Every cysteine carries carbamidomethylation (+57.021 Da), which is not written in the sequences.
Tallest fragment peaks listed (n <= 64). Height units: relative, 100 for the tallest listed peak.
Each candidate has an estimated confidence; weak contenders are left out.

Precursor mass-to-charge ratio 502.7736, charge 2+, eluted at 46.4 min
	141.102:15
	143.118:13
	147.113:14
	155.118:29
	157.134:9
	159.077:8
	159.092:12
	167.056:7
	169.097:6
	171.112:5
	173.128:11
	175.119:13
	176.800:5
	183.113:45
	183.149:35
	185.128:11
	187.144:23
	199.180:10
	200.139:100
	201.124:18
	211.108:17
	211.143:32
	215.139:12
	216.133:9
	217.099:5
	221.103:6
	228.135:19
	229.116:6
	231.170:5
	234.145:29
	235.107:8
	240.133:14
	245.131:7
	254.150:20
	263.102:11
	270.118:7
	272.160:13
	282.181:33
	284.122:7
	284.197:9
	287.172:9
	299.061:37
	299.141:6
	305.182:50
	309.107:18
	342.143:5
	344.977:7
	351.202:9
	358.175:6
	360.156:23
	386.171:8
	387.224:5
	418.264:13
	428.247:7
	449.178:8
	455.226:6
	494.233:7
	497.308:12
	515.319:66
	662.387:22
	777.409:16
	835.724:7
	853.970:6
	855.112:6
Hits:
#1 NLDFPLASK [confident]
Modifications: none; Formula: C46H73N11O14; Theoretical neutral mass: 1003.5338 Da; Error: -1.2 ppm; Share of listed intensity explained: 48%; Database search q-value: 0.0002; From protein: Inosine-5'-monophosphate dehydrogenase (MMYC01_209257, A0A175VTH6); Residues: 242-250; Precursor neutral mass: 1003.533 Da
Marked peaks:
	141.102:15 [?]
	143.118:13 [?]
	147.113:14 [y1]
	155.118:29 [?]
	157.134:9 [?]
	159.077:8 [?]
	159.092:12 [?]
	167.056:7 [?]
	169.097:6 [?]
	171.112:5 [?]
	173.128:11 [?]
	175.119:13 [?]
	176.800:5 [?]
	183.113:45 [?]
	183.149:35 [?]
	185.128:11 [?]
	187.144:23 [?]
	199.180:10 [?]
	200.139:100 [a2]
	201.124:18 [y4-NH3++]
	211.108:17 [b2-NH3]
	211.143:32 [?]
	215.139:12 [?]
	216.133:9 [y2-H2O]
	217.099:5 [?]
	221.103:6 [?]
	228.135:19 [b2]
	229.116:6 [?]
	231.170:5 [?]
	234.145:29 [y2]
	235.107:8 [?]
	240.133:14 [?]
	245.131:7 [?]
	254.150:20 [int LAS-H2O]
	263.102:11 [?]
	270.118:7 [?]
	272.160:13 [int LAS]
	282.181:33 [int PLA]
	284.122:7 [?]
	284.197:9 [?]
	287.172:9 [y3-H2O]
	299.061:37 [?]
	299.141:6 [?]
	305.182:50 [y3]
	309.107:18 [?]
	342.143:5 [?]
	344.977:7 [?]
	351.202:9 [?]
	358.175:6 [?]
	360.156:23 [int DFP]
	386.171:8 [?]
	387.224:5 [?]
	418.264:13 [y4]
	428.247:7 [?]
	449.178:8 [?]
	455.226:6 [?]
	494.233:7 [?]
	497.308:12 [y5-H2O]
	515.319:66 [y5]
	662.387:22 [y6]
	777.409:16 [y7]
	835.724:7 [?]
	853.970:6 [?]
	855.112:6 [?]

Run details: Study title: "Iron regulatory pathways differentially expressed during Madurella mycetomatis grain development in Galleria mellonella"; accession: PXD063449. Sample: Madurella mycetomatis. Conditions of this sample: strain: MM55; material: mycelia; treatment: iron limitation; time: 7 days; medium: iron-deplete yeast nitrogen base with glucose and glutamine, pH 6.5; extract: SDS lysate, FASP tryptic digest. Protease: trypsin. The measurements used Q Exactive as the mass spectrometer and HCD for fragmentation.